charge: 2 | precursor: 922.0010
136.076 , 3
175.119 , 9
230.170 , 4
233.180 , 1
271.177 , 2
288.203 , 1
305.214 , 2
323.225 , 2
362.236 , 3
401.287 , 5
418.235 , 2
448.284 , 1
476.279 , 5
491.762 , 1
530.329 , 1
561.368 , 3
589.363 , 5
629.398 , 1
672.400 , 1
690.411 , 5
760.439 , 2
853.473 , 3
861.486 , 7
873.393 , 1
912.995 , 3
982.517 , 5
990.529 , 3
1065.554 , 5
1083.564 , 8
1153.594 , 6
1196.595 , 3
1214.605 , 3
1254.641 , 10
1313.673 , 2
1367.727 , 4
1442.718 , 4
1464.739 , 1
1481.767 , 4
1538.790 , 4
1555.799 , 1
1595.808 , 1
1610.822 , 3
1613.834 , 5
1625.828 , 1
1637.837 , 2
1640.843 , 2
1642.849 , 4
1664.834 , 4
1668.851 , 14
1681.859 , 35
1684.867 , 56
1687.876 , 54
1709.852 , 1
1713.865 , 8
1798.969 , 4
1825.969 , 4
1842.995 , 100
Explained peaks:
- y1, 175.119
- y2, 288.203
- y3, 401.287
- y4, 530.329
- y5, 629.398
- y6, 760.439
- y7, 861.486
- y8, 990.529
- y9, 1153.594
- y10, 1254.641
- y11, 1367.727
- y12, 1481.767
- b1, 362.236
- b2, 476.279
- b3, 589.363
- b4, 690.411
- b5, 853.473
- b6, 982.517
- b7, 1083.564
- b8, 1214.605
- b9, 1313.673
- b10, 1442.718
- b11, 1555.799
- y2-NH3, 271.177
- y12-NH3, 1464.739
- b4-H2O, 672.400
- b7-H2O, 1065.554
- b8-H2O, 1196.595
- a2, 448.284
- a3, 561.368
- precursor-H2O^2+, 912.995
- precursor, 1842.995
- immonium Y, 136.076
- cleaved tag, 305.214
Peptide call: [TMTpro]-GNITYETMVEILR [almost certain, 99%]
Mods: a TMTpro tag on the N-terminus | Molecular formula: C75[13C]7H136N18[15N]2O25S | Monoisotopic mass: 1841.9882 Da | Error: -0.4 ppm | Bond coverage: 12 of 12 | Source protein: Secernin 3 (Scrn3, A0A0G2K189) | Location: 250-262 | Order taken from the database: none

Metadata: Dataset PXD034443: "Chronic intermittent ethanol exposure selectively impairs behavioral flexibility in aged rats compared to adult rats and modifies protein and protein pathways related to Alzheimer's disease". Taxonomy: Rattus norvegicus. Digestion protease: trypsin. The spectra were recorded on Q Exactive HF.